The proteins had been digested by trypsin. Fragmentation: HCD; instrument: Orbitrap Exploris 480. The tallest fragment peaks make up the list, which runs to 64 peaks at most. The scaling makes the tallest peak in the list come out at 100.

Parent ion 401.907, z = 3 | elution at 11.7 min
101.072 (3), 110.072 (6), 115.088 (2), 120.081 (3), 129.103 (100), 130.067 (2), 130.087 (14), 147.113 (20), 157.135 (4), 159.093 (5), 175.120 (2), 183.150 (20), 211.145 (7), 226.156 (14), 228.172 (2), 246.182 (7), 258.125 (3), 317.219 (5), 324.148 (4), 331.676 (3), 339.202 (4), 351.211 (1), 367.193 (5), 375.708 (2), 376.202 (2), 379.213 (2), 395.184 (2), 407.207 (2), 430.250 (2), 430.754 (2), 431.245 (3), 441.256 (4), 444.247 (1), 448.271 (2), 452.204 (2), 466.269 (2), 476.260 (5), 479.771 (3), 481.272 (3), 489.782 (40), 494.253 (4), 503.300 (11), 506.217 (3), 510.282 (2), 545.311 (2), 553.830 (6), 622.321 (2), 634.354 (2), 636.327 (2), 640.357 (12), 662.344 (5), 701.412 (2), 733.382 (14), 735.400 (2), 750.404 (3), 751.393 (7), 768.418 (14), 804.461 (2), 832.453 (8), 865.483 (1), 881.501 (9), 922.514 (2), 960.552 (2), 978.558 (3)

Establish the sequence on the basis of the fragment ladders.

In neutral form, the 3+ precursor at m/z 401.907 has a mass of 1202.699 Da.

From the C-terminus, the y series, with water plus one proton (19.018) as its origin:
y1 147.113: +128.095 = K
y2 246.182: +99.069 = V
y3 317.219: +71.037 = A
y4 503.300: +186.081 = W
y5 640.357: +137.057 = H
y6 768.418: +128.061 = Q
y7 881.501: +113.083 = L/I
y8 978.558: +97.057 = P
Last y ion to whole peptide (MH+): 225.15 = perhaps K + P (order unknown)

We read the b series from the N-terminus, starting from a proton (1.007):
b2 226.156: +225.149 = perhaps K + P (order unknown)
b 701.412: +475.256 = unidentified residues

Partial sequence: (225.149 Da)PLQHWAVK. Any L could be I.

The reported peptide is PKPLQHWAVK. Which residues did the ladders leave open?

PK accounts for the 225.149 gap (calc. 225.148).
Peptide mass: 1202.692 Da (calculated).

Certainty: near certain, 99%
Peak annotations:
101.072: immonium Q
110.072: immonium H
129.103: y1-H2O
130.087: y1-NH3
147.113: y1
159.093: immonium W
183.150: int PL-CO
211.145: int PL
226.156: b2
228.172: y2-H2O
246.182: y2
258.125: int WA
317.219: y3
324.148: int HW
339.202: int PLQ
351.211: b6++
376.202: y6-NH3++
379.213: int LQH
395.184: int HWA
441.256: y7++
444.247: b7++
452.204: int QHW
476.260: int PLQH
479.771: b8++
481.272: y8-NH3++
489.782: y8++
494.253: int HWAV
503.300: y4
545.311: y9-NH3++
553.830: y9++
640.357: y5
662.344: int PLQHW
701.412: b6
733.382: int PLQHWA
751.393: y6-NH3
768.418: y6
881.501: y7
978.558: y8